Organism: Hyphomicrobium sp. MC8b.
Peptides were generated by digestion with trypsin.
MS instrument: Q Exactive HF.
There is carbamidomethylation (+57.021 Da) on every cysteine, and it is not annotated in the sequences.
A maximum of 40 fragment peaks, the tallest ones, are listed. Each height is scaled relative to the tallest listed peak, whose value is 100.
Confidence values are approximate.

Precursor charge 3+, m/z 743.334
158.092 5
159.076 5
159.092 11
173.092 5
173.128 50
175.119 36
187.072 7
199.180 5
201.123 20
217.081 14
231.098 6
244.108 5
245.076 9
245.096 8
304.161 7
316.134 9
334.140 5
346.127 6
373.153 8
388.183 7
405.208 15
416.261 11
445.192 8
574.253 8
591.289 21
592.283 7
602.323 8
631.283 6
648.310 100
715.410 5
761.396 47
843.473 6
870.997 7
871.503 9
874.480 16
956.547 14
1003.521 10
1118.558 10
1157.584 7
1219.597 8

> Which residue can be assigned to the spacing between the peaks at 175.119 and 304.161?
The gap equals 129.042 and corresponds to glutamate (E), which has a residue mass of 129.043.

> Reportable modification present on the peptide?
No, none.

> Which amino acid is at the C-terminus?
Arginine (R).

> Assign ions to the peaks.
158.09: y1-NH3, 159.08: int(AD-CO), 159.09: W immonium, 173.09: int(AT), 173.13: a2, 175.12: y1, 187.07: int(AD), 201.12: b2, 217.08: int(TD), 231.10: int(TE), 244.11: int(GW), 245.08: int(ED), 304.16: y2, 334.14: int(DFA), 346.13: int(TDE), 388.18: y3-NH3, 405.21: y3, 445.19: b4, 574.25: b5-H2O, 591.29: y4, 631.28: y5-NH3, 648.31: y5, 761.40: y6, 874.48: y7, 1003.52: y8, 1118.56: y9, 1219.60: y10

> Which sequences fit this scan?
- TVEDFADCATDELIGWTER: 99%

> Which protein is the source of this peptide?
Transcription termination/antitermination protein NusA (nusA, A0A1I7NTK1, Hyphomicrobium facile), residues 462 to 480.

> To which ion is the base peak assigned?
m/z: 648.310 | Ion: y5 | Description: the last 5 residues (GWTER), charge 1+

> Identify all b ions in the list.
b2 and b4.